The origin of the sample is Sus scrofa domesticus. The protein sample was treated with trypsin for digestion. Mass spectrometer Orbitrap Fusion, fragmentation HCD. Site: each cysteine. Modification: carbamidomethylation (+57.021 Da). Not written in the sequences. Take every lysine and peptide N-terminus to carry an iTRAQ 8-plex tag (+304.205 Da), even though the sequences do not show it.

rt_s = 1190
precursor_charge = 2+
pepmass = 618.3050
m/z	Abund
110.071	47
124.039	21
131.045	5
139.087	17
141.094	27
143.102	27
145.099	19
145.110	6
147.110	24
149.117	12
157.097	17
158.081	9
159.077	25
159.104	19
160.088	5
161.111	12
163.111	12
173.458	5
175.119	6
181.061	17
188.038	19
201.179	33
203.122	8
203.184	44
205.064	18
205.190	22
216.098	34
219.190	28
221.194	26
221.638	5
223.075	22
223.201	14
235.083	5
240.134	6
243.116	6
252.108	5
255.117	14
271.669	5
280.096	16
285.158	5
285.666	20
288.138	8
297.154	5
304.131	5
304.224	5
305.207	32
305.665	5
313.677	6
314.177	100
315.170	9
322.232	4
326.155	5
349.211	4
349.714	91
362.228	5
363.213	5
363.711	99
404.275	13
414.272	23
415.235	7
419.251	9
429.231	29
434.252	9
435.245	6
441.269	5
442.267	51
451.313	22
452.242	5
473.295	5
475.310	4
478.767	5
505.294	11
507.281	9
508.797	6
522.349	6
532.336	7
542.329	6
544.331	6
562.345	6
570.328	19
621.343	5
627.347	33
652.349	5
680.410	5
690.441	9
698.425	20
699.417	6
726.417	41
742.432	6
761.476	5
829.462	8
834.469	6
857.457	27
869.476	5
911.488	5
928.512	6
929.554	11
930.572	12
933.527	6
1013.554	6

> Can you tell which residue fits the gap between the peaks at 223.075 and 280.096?
A residue mass of 57.021, that of glycine (G), matches the observed gap of 57.021.

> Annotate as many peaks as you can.
223.075: y_2+, 280.096: y_3+, 442.267: b_1+, 570.328: b_2+, 627.347: b_3+, 726.417: b_4+, 363.711: b_4++, 857.457: b_5+, 429.231: b_5++, 478.767: b_6++, 1013.554: b_7+, 507.281: b_7++, 159.077: y_2-CH4SO+, 205.064: y_2-H2O+, 216.098: y_3-CH4SO+, 414.272: a_1+, 542.329: a_2+, 698.425: a_4+, 829.462: a_5+, 288.138: internal GVM, 304.131: internal VGM(ox), 110.071: H immonium

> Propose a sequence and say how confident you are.
HQGVMVGM(ox)G
Conf.: 0.99